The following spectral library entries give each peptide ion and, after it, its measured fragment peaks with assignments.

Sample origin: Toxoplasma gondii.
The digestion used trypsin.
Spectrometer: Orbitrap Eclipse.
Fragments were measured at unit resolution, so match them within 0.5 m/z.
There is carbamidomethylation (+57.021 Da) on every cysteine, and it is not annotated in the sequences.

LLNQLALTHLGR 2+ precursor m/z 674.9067
101.0	27	?
110.1	42	immonium H
120.1	40	?
129.1	39	?
130.0	47	?
136.1	36	?
159.2	41	?
171.1	23	?
173.2	27	?
175.1	47	y1
199.1	39	a2
215.3	25	y2-NH3
225.2	24	?
227.1	32	b2
232.2	34	y2
242.1	45	?
243.1	28	?
341.3	23	b3
356.1	30	?
358.3	22	?
475.2	41	?
482.2	35	y4
496.5	35	?
544.6	32	?
548.2	31	?
562.5	32	?
581.9	37	?
583.3	49	y5
584.3	26	?
603.5	32	?
610.3	41	?
618.3	29	y11(2+)
619.4	43	?
624.5	24	?
653.2	58	b6
666.5	54	?
691.7	39	?
696.5	41	y6
711.7	22	?
718.4	46	?
723.4	31	?
746.8	28	?
747.6	25	?
767.5	100	y7
768.6	84	?
773.1	25	?
775.5	36	?
776.4	25	?
780.6	23	?
782.1	24	?
785.8	46	?
786.7	76	?
787.8	24	?
823.5	27	?
826.3	39	?
831.4	26	?
879.4	24	?
880.6	72	y8
881.6	33	y8 M+1
909.2	22	?
993.5	32	?
1086.6	30	?
1122.7	40	y10
1123.7	22	y10 M+1
How sure: confident

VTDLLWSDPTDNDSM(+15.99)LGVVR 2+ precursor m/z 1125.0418
157.1	10	y1-H2O
159.1	20	immonium W
175.2	14	y1
201.1	20	b2
229.1	10	?
274.2	12	y2
298.1	24	b3-H2O
300.2	12	?
316.2	58	b3
330.2	44	?
342.2	15	?
384.3	12	?
401.2	33	a4
415.3	12	?
425.3	9	?
429.3	51	b4
430.3	29	?
443.3	39	?
497.3	13	?
498.4	12	?
502.3	10	?
514.4	16	a5
542.4	30	b5
543.4	23	?
611.4	9	?
615.4	13	?
629.3	15	?
660.7	20	y12(2+)
710.2	10	?
713.5	21	?
728.4	22	b6
777.5	22	y7
837.1	18	?
942.6	27	?
943.6	12	?
969.6	11	?
1006.6	19	y9
1186.4	60	?
1187.3	16	?
1238.6	9	?
1255.8	100	?
1256.8	51	?
1257.8	18	?
1299.7	13	?
1302.8	12	?
1308.6	12	?
1319.8	87	y12
1320.8	64	y12 M+1
1321.8	27	?
1370.8	15	?
1371.7	15	?
1414.6	30	?
1434.8	25	y13
1435.9	17	y13 M+1
1457.8	39	?
1458.8	25	?
1459.8	10	?
1521.8	45	y14
1522.8	43	y14 M+1
1643.9	23	?
1644.9	23	?
1707.9	23	y15
1708.8	21	y15 M+1
1709.9	10	?
How sure: confident

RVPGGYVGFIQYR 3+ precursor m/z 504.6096
120.0	50	immonium F
129.1	35	a1
130.1	26	?
133.1	18	?
136.1	74	immonium Y
147.1	22	?
155.0	19	?
175.2	24	y1
199.2	20	?
201.2	18	?
233.2	27	?
249.2	50	?
289.2	19	?
338.7	22	?
347.3	19	?
357.3	32	?
375.5	20	?
378.6	52	?
379.5	39	?
391.4	18	?
401.3	22	?
406.8	19	?
432.3	26	?
436.2	22	?
440.0	24	?
446.2	20	?
447.3	21	?
451.2	20	?
458.5	23	b9-H2O(2+)
459.8	28	?
466.3	37	y3
467.3	44	b5 or b9(2+)
468.4	23	?
472.4	28	?
474.6	56	?
475.2	29	?
483.7	42	?
485.3	23	?
486.3	28	?
487.2	33	?
495.6	36	?
496.4	26	?
522.5	23	?
525.6	21	?
529.4	37	?
579.3	41	y4
602.5	35	?
603.4	40	?
609.5	42	?
630.4	100	b6
631.5	42	b6 M+1
660.4	19	b12-H2O(2+)
701.6	20	?
726.4	26	y5
729.5	19	b7
731.5	60	?
732.5	42	?
745.6	20	?
750.5	20	?
756.6	32	?
783.5	74	y6
784.5	21	y6 M+1
791.5	26	?
837.5	21	?
How sure: confident

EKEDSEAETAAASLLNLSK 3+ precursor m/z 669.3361
129.1	18	?
173.1	19	?
201.1	24	?
234.1	17	y2
240.2	12	b2-H2O
284.1	13	?
341.3	13	?
347.3	11	y3
428.3	11	?
461.3	38	y4
462.3	10	y4 M+1
472.4	11	?
484.2	10	?
492.5	29	?
501.4	48	b9-H2O(2+)
510.5	25	b9(2+)
513.6	10	?
514.4	13	?
522.9	25	?
524.1	11	?
528.0	22	?
528.9	11	?
536.9	28	?
537.8	10	?
541.4	10	?
546.0	13	b10(2+)
563.2	10	?
572.4	16	?
574.4	63	y5
575.4	15	y5 M+1
581.4	10	b11(2+)
589.4	10	b5
651.5	12	b13-H2O(2+)
660.4	12	b13(2+)
687.5	34	y6
688.5	12	y6 M+1
700.3	15	b6-H2O
738.9	21	?
739.6	10	?
757.4	10	?
761.5	15	?
771.4	19	b7-H2O
774.5	100	y7
775.5	38	y7 M+1
776.6	11	?
789.5	20	b7
790.5	10	b7 M+1
828.6	10	y8-NH3
845.6	84	y8
846.6	34	y8 M+1
900.5	15	b8-H2O
916.6	75	y9
917.6	39	y9 M+1
918.5	32	?
947.6	18	?
987.7	25	y10
1001.5	28	b9-H2O
1002.5	13	b9-H2O M+1
1019.5	13	b9
1055.7	12	?
1056.7	10	?
1072.6	11	?
1088.7	11	y11
1090.6	18	b10
How sure: confident

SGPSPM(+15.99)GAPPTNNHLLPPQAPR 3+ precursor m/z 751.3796
110.0	3	immonium H
157.0	6	?
185.1	5	?
242.1	4	b3
245.1	4	?
301.2	4	?
311.2	8	b4-H2O
329.2	6	b4
333.3	4	y6(2+)
373.2	11	?
374.2	3	?
515.2	5	?
517.5	8	?
553.3	5	?
573.8	10	?
609.4	3	?
621.0	12	?
630.6	7	?
631.4	3	?
636.5	8	y18-H2O(3+) or y18-NH3(3+)
637.2	4	?
642.4	78	y18(3+)
643.4	4	?
644.4	3	?
665.5	58	y6
666.5	20	y6 M+1
667.5	4	?
682.4	4	?
683.4	7	b8-H2O
697.8	6	?
701.4	5	b8
703.7	15	y20(3+)
717.1	3	?
722.7	8	y21(3+)
728.2	6	y13(2+)
729.2	3	?
730.5	3	?
741.1	3	?
745.5	4	?
767.9	8	?
768.6	4	?
776.7	100	y14(2+)
777.6	25	?
778.6	20	?
779.6	9	?
812.3	5	y15(2+)
840.8	17	y16(2+)
841.5	4	?
854.6	5	?
882.3	3	?
887.6	7	?
888.5	3	?
891.6	11	y8 or b18(2+)
892.6	4	?
914.2	9	y17(2+)
930.8	17	?
931.6	3	?
953.8	4	?
962.8	30	y18(2+)
963.6	9	?
1006.4	7	y19(2+)
1028.8	3	y9
1259.8	6	?
1551.9	4	y14
How sure: confident